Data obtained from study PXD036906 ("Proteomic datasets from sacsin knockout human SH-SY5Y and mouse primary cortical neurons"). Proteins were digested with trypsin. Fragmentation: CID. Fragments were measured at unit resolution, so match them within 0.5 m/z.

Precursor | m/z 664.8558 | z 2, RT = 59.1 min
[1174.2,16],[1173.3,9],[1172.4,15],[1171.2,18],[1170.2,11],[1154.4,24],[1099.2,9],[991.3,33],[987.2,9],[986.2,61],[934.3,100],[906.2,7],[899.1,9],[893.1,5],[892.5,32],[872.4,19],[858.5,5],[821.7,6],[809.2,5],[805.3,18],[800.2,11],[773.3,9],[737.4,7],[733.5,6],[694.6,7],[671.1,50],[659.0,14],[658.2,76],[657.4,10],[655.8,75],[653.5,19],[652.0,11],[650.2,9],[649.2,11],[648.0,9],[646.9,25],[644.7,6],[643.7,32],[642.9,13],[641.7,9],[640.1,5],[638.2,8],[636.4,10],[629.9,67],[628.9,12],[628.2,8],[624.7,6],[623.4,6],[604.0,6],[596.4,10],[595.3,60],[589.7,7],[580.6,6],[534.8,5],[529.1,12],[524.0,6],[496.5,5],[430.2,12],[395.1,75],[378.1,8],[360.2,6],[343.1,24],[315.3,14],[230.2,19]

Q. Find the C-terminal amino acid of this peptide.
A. Arginine (R)

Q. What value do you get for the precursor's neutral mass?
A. 1327.697 Da [(m/z − 1.00728) × 2].

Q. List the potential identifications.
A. [TMT6plex]-ISVEFEGYR (secure, 99%)

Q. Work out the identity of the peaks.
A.
  395.1 y3
  524.0 y4
  671.1 y5
  800.2 y6
  899.1 y7
  986.2 y8
  343.1 b1
  430.2 b2
  529.1 b3
  658.2 b4
  805.3 b5
  934.3 b6
  991.3 b7
  1154.4 b8
  640.1 b4-H2O
  655.8 prec-H2O^2
  987.2 y8 isotope

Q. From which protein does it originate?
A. tRNA (guanine(27)-N(2))-dimethyltransferase (Trmt1l, A2RSY6), residues 145 to 153.